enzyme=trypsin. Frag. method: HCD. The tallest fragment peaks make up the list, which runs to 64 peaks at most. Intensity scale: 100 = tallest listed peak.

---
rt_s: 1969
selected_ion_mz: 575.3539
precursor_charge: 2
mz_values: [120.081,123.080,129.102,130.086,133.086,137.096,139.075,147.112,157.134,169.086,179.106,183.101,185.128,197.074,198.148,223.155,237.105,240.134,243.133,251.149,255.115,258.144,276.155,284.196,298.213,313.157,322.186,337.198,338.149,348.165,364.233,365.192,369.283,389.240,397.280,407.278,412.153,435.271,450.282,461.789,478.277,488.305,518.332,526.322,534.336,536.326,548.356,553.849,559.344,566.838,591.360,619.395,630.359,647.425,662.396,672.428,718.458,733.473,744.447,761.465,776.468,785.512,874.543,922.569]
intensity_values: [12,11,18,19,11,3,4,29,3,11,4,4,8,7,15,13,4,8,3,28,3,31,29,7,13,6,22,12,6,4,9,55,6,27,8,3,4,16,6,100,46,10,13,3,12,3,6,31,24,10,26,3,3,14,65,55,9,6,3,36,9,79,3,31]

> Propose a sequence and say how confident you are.
(+43.01)-ALHLLAVLEK
Certainty: 0.99
Runners-up: none

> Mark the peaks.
{"y(1)+": 147.112, "y(2)+": 276.155, "y(3)+": 389.240, "y(4)+": 488.305, "y(5)+": 559.344, "y(6)+": 672.428, "y(7)+": 785.512, "y(8)+": 922.569, "y(8)++": 461.789, "y(9)++": 518.332, "b(3)+": 365.192, "b(4)+": 478.277, "b(5)+": 591.360, "b(6)+": 662.396, "b(7)+": 761.465, "b(8)+": 874.543, "y(1)-H2O+": 129.102, "y(1)-NH3+": 130.086, "y(2)-H2O+": 258.144, "a(3)+": 337.198, "a(4)+": 450.282, "a(7)+": 733.473, "precursor-NH3++": 566.838, "int(LA-CO)": 157.134, "int(LA)": 185.128, "int(LH-CO)": 223.155, "int(LE)": 243.133, "int(LH)": 251.149, "int(LAV)": 284.196, "int(LLA)": 298.213, "int(LHL)": 364.233, "int(LLAV)": 397.280, "int(HLLA)": 435.271}

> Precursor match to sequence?
With a calculated m/z of 575.3531, the error comes to +1.3 ppm.

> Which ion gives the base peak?
The peak at m/z 461.789 is y(8)++: the last 8 residues (HLLAVLEK), charge 2+.

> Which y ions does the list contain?
y1, y2, y3, y4, y5, y6, y7, y8 and y9.